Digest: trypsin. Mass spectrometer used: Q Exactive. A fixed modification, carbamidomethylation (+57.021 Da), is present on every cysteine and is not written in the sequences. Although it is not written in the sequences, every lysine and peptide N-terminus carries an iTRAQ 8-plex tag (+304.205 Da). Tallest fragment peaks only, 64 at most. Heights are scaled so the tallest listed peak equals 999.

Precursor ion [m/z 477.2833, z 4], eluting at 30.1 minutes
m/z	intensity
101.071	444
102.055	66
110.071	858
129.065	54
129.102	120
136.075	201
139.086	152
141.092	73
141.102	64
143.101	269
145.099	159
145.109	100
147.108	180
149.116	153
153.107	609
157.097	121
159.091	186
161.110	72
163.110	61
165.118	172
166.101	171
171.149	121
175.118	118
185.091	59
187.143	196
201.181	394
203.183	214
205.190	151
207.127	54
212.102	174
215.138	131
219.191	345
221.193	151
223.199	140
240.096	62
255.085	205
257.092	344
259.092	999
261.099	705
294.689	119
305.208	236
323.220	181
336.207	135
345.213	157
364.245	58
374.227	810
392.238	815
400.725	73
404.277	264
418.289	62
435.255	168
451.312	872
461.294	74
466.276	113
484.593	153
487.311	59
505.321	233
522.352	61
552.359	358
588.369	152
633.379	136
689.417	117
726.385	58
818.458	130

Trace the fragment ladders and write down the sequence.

In neutral form, the 4+ precursor at m/z 477.2833 has a mass of 1905.104 Da.

y-ion series, C-terminus onward, starting at 19.018 (water plus a proton):
y1 451.312: +432.294 = K(+304.21)
y2 552.359: +101.047 = T
y3 689.417: +137.058 = H
y4 818.458: +129.041 = E
Last y -> MH+ (whole peptide): 1087.65 = residues left unassigned

b series read N-terminus first; origin at a proton (1.007):
b1 392.238: +391.231 = S with the terminal +304.21
b2 505.321: +113.083 = L/I
b3 633.379: +128.058 = Q

b 633.379 plus y 818.458 differs from the neutral mass plus two protons by 455.28 = residues left unassigned

These steps get as far as SLQ[455.28 Da]EHTK, leaving the gaps open. I and L are not distinguished.

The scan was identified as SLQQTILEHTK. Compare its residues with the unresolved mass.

QTIL weighs 455.274, for the gap of 455.28.
Peptide mass: 1905.114 Da (calculated).

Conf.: high
Labelled peaks:
| m/z | ion |
|---|---|
| 101.071 | immonium Q |
| 102.055 | immonium E |
| 110.071 | immonium H |
| 305.208 | cleaved tag |
| 336.207 | y3-H2O++ |
| 345.213 | y3++ |
| 364.245 | a1+ |
| 392.238 | b1+ |
| 400.725 | y4-H2O++ |
| 451.312 | y1+ |
| 466.276 | y5++ |
| 487.311 | b2-H2O+ |
| 505.321 | b2+ |
| 552.359 | y2+ |
| 633.379 | b3+ |
| 689.417 | y3+ |
| 818.458 | y4+ |